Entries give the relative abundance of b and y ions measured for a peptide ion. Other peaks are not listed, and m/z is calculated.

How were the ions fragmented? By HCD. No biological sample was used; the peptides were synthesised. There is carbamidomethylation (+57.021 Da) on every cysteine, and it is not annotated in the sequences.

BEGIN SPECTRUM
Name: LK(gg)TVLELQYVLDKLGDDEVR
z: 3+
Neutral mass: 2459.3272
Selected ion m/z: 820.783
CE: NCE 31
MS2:
175.119,5.0 y1
274.187,11.0 y2
356.229,24.0 b2
403.230,6.0 y3
456.282,3.0 b7^2+
457.277,11.0 b3
466.246,9.0 y8^2+
518.257,10.0 y4
520.311,2.0 b8^2+
523.759,3.0 y9^2+
556.345,8.0 b4
580.301,5.0 y10^2+
601.843,5.0 b9^2+
629.836,3.0 y11^2+
633.284,4.0 y5
669.429,5.0 b5
690.305,21.0 y6
711.367,5.0 y12^2+
775.396,6.0 y13^2+
798.472,8.0 b6
803.389,18.0 y7
831.938,10.0 y14^2+
896.460,19.0 y15^2+
911.556,5.0 b7
931.484,13.0 y8
953.002,34.0 y16^2+
1002.536,28.0 y17^2+
1039.615,7.0 b8
1046.511,15.0 y9
1053.060,100.0 y18^2+
1159.595,20.0 y10
1174.129,4.0 y19^2+
1202.678,3.0 b9
1258.664,10.0 y11
1301.746,2.0 b10
1421.727,6.0 y12
1549.786,2.0 y13
1662.870,1.0 y14
END SPECTRUM

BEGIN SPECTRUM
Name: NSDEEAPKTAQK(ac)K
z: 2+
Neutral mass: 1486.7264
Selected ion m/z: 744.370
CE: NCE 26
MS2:
147.113,15.0 y1
202.082,14.0 b2
317.218,18.0 y2
446.152,8.0 b4
575.194,24.0 b5
586.320,26.0 y10^2+
617.362,15.0 y5
643.833,38.0 y11^2+
646.231,27.0 b6
671.318,8.0 b12^2+
687.349,28.0 y12^2+
842.509,100.0 y7
913.547,29.0 y8
1042.589,21.0 y9
1171.523,5.0 b11
1286.659,7.0 y11
1341.628,6.0 b12
END SPECTRUM

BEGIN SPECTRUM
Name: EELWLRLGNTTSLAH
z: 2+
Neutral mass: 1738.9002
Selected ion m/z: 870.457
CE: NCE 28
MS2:
156.077,100.0 y1
227.114,43.0 y2
259.092,6.0 b2
340.198,7.0 y3
372.177,6.0 b3
427.230,7.0 y4
528.278,3.0 y5
558.256,4.0 b4
591.833,1.0 y11^2+
629.325,2.0 y6
671.340,1.0 b5
684.873,5.0 y12^2+
700.862,3.0 b12^2+
741.415,15.0 y13^2+
743.368,2.0 y7
757.404,1.0 b13^2+
792.923,3.0 b14^2+
800.390,4.0 y8
805.936,4.0 y14^2+
827.441,5.0 b6
913.474,4.0 y9
940.525,5.0 b7
997.547,3.0 b8
1069.575,4.0 y10
1111.589,3.0 b9
1182.659,3.0 y11
1212.637,4.0 b10
1313.685,5.0 b11
1368.738,2.0 y12
1400.717,7.0 b12
1513.801,18.0 b13
1584.838,51.0 b14
END SPECTRUM

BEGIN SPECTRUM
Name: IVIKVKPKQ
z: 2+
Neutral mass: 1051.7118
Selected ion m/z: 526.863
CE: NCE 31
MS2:
147.076,34.0 y1
213.160,94.0 b2
326.244,11.0 b3
364.245,13.0 y6^2+
372.224,33.0 y3
420.787,100.0 y7^2+
453.829,52.0 b8^2+
470.321,54.0 y8^2+
500.319,20.0 y4
553.407,28.0 b5
599.388,35.0 y5
681.502,10.0 b6
727.482,54.0 y6
840.567,99.0 y7
906.650,12.0 b8
939.635,11.0 y8
END SPECTRUM

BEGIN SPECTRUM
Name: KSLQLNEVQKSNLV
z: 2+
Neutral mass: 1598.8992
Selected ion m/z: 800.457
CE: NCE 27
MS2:
560.340,20.0 y5
570.361,20.0 b5
628.354,10.0 b11^2+
685.375,50.0 b12^2+
688.399,20.0 y6
741.917,100.0 b13^2+
813.446,20.0 b7
912.515,30.0 b8
1030.553,10.0 y9
1040.573,40.0 b9
1168.668,10.0 b10
END SPECTRUM